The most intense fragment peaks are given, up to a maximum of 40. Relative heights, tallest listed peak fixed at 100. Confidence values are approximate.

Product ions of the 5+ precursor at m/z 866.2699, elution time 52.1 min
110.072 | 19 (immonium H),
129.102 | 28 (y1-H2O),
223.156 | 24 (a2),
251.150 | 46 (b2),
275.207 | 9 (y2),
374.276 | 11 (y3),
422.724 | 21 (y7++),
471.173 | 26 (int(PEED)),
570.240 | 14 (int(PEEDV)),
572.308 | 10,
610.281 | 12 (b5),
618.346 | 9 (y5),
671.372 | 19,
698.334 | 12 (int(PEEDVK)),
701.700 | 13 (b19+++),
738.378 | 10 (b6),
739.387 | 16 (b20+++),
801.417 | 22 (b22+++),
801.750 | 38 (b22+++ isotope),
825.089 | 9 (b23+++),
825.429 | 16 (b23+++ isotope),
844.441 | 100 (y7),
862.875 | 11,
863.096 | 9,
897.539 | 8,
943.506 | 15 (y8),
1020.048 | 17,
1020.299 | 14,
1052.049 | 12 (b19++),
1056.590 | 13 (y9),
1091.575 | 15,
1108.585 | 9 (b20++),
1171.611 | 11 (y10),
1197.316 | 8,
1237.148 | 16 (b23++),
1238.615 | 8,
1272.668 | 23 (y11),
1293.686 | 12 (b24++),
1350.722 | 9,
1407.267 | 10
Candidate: HLTEEKPDGLINEATRQVALADAILINKTDLVPEEDVKK picked at isotope +1
Assignment confidence: very likely
Modifications: none
Theoretical neutral mass: 4325.3118 Da
Explained intensity: 80%
Protein match: Zinc-regulated GTPase metalloprotein activator 1A (ZNG1A, Q9BRT8)
Species: Homo sapiens
Order not shown by the fragments: H1-L2, T3-E5, P7-A19, A21-D22, L25-K28, P33-E34, E35-D36

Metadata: Sample source (organism): Homo sapiens. Peptides were generated by digestion with trypsin. The technique used to fragment the peptides was HCD.